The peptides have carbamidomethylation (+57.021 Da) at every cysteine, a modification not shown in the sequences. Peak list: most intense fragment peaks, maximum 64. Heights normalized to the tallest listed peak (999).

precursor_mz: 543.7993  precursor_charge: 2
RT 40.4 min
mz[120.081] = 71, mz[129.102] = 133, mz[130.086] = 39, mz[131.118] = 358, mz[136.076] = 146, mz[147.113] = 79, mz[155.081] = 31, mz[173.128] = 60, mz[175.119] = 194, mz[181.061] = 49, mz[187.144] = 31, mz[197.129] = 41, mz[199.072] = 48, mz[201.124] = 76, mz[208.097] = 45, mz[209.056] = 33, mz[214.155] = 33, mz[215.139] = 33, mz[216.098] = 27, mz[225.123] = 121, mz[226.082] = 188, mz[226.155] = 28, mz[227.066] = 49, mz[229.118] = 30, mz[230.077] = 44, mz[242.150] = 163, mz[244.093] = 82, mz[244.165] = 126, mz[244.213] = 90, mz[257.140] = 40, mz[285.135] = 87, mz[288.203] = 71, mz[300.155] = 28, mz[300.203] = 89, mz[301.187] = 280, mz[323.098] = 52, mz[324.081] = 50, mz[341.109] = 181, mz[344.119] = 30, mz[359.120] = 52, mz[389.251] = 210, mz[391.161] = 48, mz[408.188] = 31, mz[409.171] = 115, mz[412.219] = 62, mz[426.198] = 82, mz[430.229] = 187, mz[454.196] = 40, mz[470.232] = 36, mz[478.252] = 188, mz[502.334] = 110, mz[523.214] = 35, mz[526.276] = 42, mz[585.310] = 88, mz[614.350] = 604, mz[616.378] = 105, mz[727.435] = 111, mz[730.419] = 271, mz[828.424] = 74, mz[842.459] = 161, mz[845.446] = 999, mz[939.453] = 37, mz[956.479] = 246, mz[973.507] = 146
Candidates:
#1 LQDNNITIR | almost certain
Formula: C45H79N15O16
Theoretical neutral mass: 1085.5829 Da
Precursor error: +1.0 ppm
Backbone bonds with an ion: 8 of 8
From protein: Vacuolar ATP synthase subunit E, putative (EHI_182560, C4LV37)
Protein positions: 124-132
Taxon: Entamoeba histolytica
Neutral mass: 1085.584 Da
Order taken from the database: none
Fragment annotation:
175.119	y1+
288.203	y2+
389.251	y3+
502.334	y4+
616.378	y5+
730.419	y6+
845.446	y7+
973.507	y8+
242.150	b2+
828.424	y7-NH3+
956.479	y8-NH3+
478.252	y8-H2O++
225.123	b2-NH3+
454.196	b4-NH3+
214.155	a2+
344.119	internal DNN
Likely also present: ENDIAIEGPK, 2+, precursor 543.28. Ions: y1+ 147.113, b2+ 244.093, y2+ 244.165, y3+ 301.187, b3+ 359.120, y4+ 430.229, y6+ 614.350, y7+ 727.435, y8+ 842.459

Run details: The sample derives from Entamoeba histolytica HM-1:IMSS. Experimental condition: strain: HM-1:IMSS; material: trophozoites; genotype: HA-EhRacM overexpression; treatment: DSP crosslinking; medium: BIS medium; extract: anti-HA co-immunoprecipitation eluate. Proteins were subjected to digestion with trypsin. Which instrument? Orbitrap Fusion Lumos.